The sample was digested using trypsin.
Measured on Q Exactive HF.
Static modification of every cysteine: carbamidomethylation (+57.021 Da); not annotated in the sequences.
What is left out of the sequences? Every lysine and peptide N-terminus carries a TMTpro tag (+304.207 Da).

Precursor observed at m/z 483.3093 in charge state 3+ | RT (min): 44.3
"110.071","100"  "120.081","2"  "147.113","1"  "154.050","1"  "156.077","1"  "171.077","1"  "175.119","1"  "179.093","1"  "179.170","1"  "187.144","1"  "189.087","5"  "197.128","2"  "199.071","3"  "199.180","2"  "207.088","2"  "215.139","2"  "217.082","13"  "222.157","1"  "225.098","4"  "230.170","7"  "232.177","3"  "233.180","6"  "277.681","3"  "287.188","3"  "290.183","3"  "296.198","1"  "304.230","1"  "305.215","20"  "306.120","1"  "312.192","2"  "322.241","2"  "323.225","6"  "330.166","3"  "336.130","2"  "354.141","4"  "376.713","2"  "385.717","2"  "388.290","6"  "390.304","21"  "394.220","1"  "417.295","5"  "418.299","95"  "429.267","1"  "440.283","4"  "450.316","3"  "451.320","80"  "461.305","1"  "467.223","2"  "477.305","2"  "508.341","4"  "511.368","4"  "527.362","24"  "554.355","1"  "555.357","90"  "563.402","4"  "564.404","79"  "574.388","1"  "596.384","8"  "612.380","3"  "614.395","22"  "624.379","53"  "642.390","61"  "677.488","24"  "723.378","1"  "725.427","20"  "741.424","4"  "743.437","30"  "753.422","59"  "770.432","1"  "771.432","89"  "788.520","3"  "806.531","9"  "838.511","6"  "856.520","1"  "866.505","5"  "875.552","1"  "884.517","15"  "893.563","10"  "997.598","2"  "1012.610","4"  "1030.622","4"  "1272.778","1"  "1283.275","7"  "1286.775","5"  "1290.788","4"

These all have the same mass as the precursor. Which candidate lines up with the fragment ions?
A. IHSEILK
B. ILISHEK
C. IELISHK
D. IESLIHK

IHSEILK (A).

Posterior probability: 0.99
Ions assigned: 110.071 [imm H] | 189.087 [SE-CO internal] | 199.071 [SE-H2O internal] | 207.088 [HS-H2O internal] | 217.082 [SE internal] | 225.098 [HS internal] | 305.215 [cleaved tag] | 330.166 [SEI internal] | 336.130 [HSE-H2O internal] | 354.141 [HSE internal] | 390.304 [a1] | 418.299 [b1] | 451.320 [y1] | 467.223 [HSEI internal] | 477.305 [precursor-H2O 3+] | 527.362 [a2] | 555.357 [b2] | 564.404 [y2] | 614.395 [a3] | 624.379 [b3-H2O] | 642.390 [b3] | 677.488 [y3] | 743.437 [a4] | 753.422 [b4-H2O] | 771.432 [b4] | 788.520 [y4-H2O] | 806.531 [y4] | 856.520 [a5] | 866.505 [b5-H2O] | 875.552 [y5-H2O] | 884.517 [b5] | 893.563 [y5] | 997.598 [b6] | 1012.610 [y6-H2O] | 1030.622 [y6]